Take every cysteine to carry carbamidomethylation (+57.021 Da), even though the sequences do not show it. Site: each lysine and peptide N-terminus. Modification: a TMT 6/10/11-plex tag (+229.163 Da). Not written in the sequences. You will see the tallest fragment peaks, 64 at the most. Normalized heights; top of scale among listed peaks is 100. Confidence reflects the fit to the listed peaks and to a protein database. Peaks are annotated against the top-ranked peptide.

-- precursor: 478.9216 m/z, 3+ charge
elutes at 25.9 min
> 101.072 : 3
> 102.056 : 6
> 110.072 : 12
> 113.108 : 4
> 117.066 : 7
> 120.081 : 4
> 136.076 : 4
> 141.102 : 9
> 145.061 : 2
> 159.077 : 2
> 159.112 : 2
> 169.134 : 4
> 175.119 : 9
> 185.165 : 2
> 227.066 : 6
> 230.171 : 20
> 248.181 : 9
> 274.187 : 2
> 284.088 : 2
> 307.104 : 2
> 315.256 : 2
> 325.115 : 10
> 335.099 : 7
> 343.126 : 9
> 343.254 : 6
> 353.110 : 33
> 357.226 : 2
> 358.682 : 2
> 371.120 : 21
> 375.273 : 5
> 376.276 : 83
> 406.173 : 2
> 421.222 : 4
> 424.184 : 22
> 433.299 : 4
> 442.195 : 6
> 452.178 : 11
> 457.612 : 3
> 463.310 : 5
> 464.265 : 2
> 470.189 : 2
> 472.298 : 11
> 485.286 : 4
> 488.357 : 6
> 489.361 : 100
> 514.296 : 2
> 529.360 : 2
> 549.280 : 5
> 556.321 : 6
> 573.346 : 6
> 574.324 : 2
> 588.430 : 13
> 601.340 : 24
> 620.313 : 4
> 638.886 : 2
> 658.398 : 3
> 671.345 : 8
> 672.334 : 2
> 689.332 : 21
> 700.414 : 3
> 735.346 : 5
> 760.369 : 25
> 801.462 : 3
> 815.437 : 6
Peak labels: b3 = 601.340; whole tag = 230.171; b2 = 472.298; y1 = 175.119; y6-CH4SO = 671.345; a3 = 573.346; b1 = 343.254; y5-CH4SO = 556.321; b5 = 815.437; E immonium = 102.056; y6 = 735.346; y4 = 549.280; y5 = 620.313; y4-CH4SO = 485.286; y3 = 421.222; b4 = 700.414; Q immonium = 101.072; y3-CH4SO = 357.226; y2 = 274.187; a1 = 315.256
Top hit: IEEVDAQM(ox)VR (prob. 90%)
Formula: C57[13C]4H104N15[15N]O21S
Monoisotopic mass: 1433.7387 Da
Error: +3.0 ppm
Intensity explained: 22%
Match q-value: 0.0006
Organism: Rattus norvegicus
Precursor neutral mass: 1433.743 Da

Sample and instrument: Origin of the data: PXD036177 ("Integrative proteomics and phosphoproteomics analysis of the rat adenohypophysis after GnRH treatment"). Biological source: Rattus norvegicus. The sample: material: adenohypophysis; multiplexed conditions: negative control and GnRH (gonadorelin) treated. The proteins were cleaved with trypsin. Fragmentation: HCD; instrument: Q Exactive HF.